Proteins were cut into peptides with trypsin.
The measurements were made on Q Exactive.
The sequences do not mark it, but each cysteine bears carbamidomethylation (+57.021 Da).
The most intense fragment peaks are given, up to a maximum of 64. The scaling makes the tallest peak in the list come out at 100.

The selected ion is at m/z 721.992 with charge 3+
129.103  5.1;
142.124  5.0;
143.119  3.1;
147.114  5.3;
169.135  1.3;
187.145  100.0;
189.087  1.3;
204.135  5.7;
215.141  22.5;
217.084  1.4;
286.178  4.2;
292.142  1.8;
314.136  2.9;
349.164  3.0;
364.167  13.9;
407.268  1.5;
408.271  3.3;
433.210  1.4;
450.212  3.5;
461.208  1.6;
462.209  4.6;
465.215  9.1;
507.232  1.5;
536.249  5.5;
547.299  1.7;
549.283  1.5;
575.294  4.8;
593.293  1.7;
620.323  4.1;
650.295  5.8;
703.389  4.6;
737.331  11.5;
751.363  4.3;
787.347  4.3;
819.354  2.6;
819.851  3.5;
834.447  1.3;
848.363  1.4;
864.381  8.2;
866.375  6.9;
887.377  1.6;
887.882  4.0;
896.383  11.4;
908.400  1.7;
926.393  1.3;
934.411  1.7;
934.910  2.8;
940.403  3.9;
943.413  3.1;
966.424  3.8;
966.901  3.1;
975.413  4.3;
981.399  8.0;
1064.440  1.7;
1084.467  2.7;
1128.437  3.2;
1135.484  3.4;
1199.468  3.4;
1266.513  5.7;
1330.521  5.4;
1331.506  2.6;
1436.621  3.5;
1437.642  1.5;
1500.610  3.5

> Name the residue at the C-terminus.
Lysine [K].

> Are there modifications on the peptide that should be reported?
Yes. Present: oxidation on M12.

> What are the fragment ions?
ion	m/z
y1	147.114
y2	204.135
y3	364.167
y4	465.215
y5	536.249
y6	650.295
y7	737.331
y8	866.375
y9	981.399
y10	1128.437
y11	1199.468
y12	1330.521
y14	1500.610
y15^2+	819.354
y17^2+	896.383
y19^2+	975.413
b2	215.141
b3	286.178
b9	834.447
y1-H2O	129.103
y8-H2O	848.363
y10-CH4SO	1064.440
y12-CH4SO	1266.513
y14-CH4SO	1436.621
y15-CH4SO^2+	787.347
y17-CH4SO^2+	864.381
y17-H2O^2+	887.377
y17-NH3^2+	887.882
y19-CH4SO^2+	943.413
y19-H2O^2+	966.424
y19-NH3^2+	966.901
a2	187.145
internal-ES-CO	189.087
internal-ES	217.084
internal-PGH	292.142
internal-PGHG	349.164
internal-PGHGIM	593.293
y15^2+ iso1	819.851

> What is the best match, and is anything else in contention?
1) TIASPGHGIMAM[Oxidation]DESNATCGK [98%]

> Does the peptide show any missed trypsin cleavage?
None were missed.

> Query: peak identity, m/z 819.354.
Assignment for m/z 819.354: y15^2+, i.e. the last 15 residues (HGIMAMDESNATCGK), charge 2+.

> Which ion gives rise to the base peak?
At m/z 187.145: a2, corresponding to the first 2 residues (TI), charge 1+, minus CO.

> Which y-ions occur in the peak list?
y1, y2, y3, y4, y5, y6, y7, y8, y9, y10, y11, y12, y14, y15, y17 and y19.